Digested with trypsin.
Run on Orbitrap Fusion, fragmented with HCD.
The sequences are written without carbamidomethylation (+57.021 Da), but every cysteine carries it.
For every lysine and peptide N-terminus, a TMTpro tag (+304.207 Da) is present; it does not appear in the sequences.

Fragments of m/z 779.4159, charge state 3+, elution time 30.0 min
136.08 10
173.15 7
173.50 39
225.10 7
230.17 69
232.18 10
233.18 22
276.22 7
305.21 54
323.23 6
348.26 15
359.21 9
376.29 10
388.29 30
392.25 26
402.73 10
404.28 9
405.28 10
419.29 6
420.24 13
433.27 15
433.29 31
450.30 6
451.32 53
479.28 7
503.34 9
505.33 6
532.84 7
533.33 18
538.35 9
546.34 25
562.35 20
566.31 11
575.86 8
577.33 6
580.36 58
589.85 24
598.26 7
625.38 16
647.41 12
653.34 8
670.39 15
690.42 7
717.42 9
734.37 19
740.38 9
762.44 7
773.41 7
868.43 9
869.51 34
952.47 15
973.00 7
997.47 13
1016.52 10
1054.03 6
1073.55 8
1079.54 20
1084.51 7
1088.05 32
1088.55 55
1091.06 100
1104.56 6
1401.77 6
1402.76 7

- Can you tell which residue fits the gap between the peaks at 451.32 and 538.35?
  The spacing comes out at 87.03. That corresponds to serine (S), residue mass 87.03.

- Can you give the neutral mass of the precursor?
  2335.226 Da = 3 × (m/z − 1.00728).

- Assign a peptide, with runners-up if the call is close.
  {"SSSSSQESLNRPFSSK": "high"}

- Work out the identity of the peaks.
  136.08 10 unknown
173.15 7 unknown
173.50 39 unknown
225.10 7 unknown
230.17 69 unknown
232.18 10 unknown
233.18 22 unknown
276.22 7 unknown
305.21 54 tag ion
323.23 6 unknown
348.26 15 unknown
359.21 9 unknown
376.29 10 unknown
388.29 30 unknown
392.25 26 b1
402.73 10 unknown
404.28 9 unknown
405.28 10 unknown
419.29 6 unknown
420.24 13 unknown
433.27 15 unknown
433.29 31 unknown
450.30 6 unknown
451.32 53 y1
479.28 7 b2
503.34 9 unknown
505.33 6 unknown
532.84 7 unknown
533.33 18 unknown
538.35 9 y2
546.34 25 unknown
562.35 20 unknown
566.31 11 b3
575.86 8 unknown
577.33 6 unknown
580.36 58 unknown
589.85 24 unknown
598.26 7 unknown
625.38 16 y3
647.41 12 unknown
653.34 8 b4
670.39 15 y9++
690.42 7 unknown
717.42 9 unknown
734.37 19 b11++
740.38 9 b5
762.44 7 unknown
773.41 7 parent-H2O+++
868.43 9 b6
869.51 34 y5
952.47 15 unknown
973.00 7 y15++
997.47 13 b7
1016.52 10 unknown
1054.03 6 unknown
1073.55 8 unknown
1079.54 20 unknown
1084.51 7 b8
1088.05 32 unknown
1088.55 55 unknown
1091.06 100 unknown
1104.56 6 unknown
1401.77 6 unknown
1402.76 7 unknown

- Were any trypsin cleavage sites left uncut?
  None.